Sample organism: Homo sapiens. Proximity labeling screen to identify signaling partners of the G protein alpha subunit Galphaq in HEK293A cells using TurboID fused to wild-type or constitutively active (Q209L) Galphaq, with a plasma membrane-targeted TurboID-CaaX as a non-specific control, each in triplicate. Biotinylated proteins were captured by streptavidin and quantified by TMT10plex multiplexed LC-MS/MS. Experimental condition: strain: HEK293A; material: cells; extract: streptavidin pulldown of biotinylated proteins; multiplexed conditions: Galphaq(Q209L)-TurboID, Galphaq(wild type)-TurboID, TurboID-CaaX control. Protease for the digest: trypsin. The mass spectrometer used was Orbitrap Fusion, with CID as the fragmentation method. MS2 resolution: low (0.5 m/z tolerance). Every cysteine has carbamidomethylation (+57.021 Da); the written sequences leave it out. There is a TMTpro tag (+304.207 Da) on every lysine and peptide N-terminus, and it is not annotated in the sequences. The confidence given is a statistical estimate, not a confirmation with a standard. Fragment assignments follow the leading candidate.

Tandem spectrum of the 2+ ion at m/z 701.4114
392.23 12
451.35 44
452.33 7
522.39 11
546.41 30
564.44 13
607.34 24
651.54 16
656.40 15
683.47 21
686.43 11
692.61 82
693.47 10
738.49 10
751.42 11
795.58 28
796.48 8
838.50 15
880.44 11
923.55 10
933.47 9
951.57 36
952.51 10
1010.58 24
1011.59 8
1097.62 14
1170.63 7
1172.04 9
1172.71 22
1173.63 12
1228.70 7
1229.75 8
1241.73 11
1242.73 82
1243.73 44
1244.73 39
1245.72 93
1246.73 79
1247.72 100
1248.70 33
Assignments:
  392.23 b1
  451.35 y1 or a2
  546.41 y2-H2O
  564.44 y2
  607.34 b3
  651.54 y3
  692.61 precursor-H2O++
  738.49 y4
  751.42 b5
  795.58 y5
  796.48 y5 isotope
  838.50 b6
  923.55 y6
  933.47 b7-H2O
  951.57 b7
  952.51 b7 isotope
  1010.58 y7
  1011.59 y7 isotope
Likeliest peptide: SSQGSSLK
Estimated confidence: 0.99
Calculated monoisotopic mass: 1400.8120 Da
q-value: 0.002
Precursor neutral mass: 1400.808 Da
Order not shown by the fragments: none